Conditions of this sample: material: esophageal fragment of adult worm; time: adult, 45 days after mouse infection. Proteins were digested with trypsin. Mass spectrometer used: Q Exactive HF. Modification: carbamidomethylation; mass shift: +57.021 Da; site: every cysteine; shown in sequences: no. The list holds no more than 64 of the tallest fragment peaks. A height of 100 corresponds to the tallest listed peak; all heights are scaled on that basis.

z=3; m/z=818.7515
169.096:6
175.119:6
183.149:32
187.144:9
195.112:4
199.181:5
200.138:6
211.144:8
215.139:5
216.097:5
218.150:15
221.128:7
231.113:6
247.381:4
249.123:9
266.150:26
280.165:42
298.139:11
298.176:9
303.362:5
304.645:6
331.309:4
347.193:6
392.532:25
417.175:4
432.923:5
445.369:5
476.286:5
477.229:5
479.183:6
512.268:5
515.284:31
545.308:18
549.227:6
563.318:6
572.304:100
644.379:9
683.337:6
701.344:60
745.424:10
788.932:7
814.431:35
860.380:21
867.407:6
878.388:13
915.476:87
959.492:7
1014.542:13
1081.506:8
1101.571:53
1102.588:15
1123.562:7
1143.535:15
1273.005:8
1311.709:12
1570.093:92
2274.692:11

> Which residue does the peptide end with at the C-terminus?
Lysine (K)

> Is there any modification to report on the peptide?
No modifications to list.

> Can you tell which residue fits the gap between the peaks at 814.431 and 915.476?
Gap: 101.045 | Match: threonine (T) | Residue mass: 101.048

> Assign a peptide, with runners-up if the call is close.
FTIDSQDAPPAPLSVTIEGPAEAK
Confidence in the match: 0.99

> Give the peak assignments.
internal AP	169.10
internal PL-CO	183.15
internal TI-CO	187.14
internal PP	195.11
y_2-H2O	200.14
internal PL	211.14
internal TI	215.14
internal SQ	216.10
y_2	218.15
a_2	221.13
b_2-H2O	231.11
b_2	249.12
internal APP	266.15
internal PLS-H2O	280.17
internal PAE	298.14
internal PLS	298.18
y_3	347.19
internal PPAPL	476.29
b_4	477.23
y_5	515.28
internal PPAPLS	563.32
y_6	572.30
y_7-H2O	683.34
y_7	701.34
y_16^2+	788.93
y_8	814.43
b_8-H2O	860.38
b_8	878.39
y_9	915.48
y_10	1014.54
y_11	1101.57
b_11	1143.54
y_13	1311.71

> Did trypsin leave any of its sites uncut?
None present.

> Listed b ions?
b2, b4, b8 and b11.